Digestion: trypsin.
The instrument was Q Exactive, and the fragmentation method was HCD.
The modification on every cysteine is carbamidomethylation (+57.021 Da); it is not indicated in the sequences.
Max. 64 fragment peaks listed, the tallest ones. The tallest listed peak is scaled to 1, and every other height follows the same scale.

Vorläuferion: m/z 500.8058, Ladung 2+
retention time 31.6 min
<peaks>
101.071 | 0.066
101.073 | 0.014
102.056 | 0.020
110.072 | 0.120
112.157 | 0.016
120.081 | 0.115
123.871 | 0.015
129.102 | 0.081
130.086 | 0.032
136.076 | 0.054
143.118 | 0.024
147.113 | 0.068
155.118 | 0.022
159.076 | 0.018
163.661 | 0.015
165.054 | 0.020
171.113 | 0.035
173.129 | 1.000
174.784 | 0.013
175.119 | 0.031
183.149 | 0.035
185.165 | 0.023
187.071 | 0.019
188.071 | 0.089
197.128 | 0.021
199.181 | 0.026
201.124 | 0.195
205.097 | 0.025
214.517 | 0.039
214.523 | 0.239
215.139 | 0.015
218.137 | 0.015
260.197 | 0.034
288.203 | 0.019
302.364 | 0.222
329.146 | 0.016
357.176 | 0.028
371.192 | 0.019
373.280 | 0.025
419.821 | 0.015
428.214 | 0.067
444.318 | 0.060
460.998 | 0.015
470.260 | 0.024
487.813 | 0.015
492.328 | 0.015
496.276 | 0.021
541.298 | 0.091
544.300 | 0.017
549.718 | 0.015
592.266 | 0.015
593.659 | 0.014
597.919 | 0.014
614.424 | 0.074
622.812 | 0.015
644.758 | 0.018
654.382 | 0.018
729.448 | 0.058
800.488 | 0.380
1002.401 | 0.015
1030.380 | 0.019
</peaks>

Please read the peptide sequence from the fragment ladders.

Given a precursor m/z of 500.8058 and a charge of 2+, the neutral mass equals 999.597 Da.

y series, C-terminal end first, starting from the mass of water plus a proton (19.018):
y1 147.113: +128.095 = K
y2 260.197: +113.084 = L/I
y3 373.280: +113.083 = L/I
y4 444.318: +71.038 = A
y6 614.424: +170.106 = a gap that fits A + V, or G + L/I (order open)
y7 729.448: +115.024 = D
y8 800.488: +71.040 = A
Delta mass, final y ion to intact peptide (MH+): 200.12 = a gap that fits L/I + S, or T + V (order open)

These steps get as far as <200.12>AD<170.106>ALLK, leaving the gaps open. L stands for leucine or isoleucine, which have the same mass.

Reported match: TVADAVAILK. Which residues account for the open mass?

The gap of 200.12 is TV, calculated 200.116.
The gap of 170.106 is AV, calculated 170.106.
Peptide mass: 999.596 Da (calculated).

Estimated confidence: 0.99
What each peak is:
129.10 y1-H2O
130.09 y1-NH3
143.12 int(VA-CO)
147.11 y1
159.08 int(AD-CO)
171.11 int(VA)
173.13 a2
187.07 int(AD)
201.12 b2
260.20 y2
357.18 int(VADA)
373.28 y3
444.32 y4
614.42 y6
729.45 y7
800.49 y8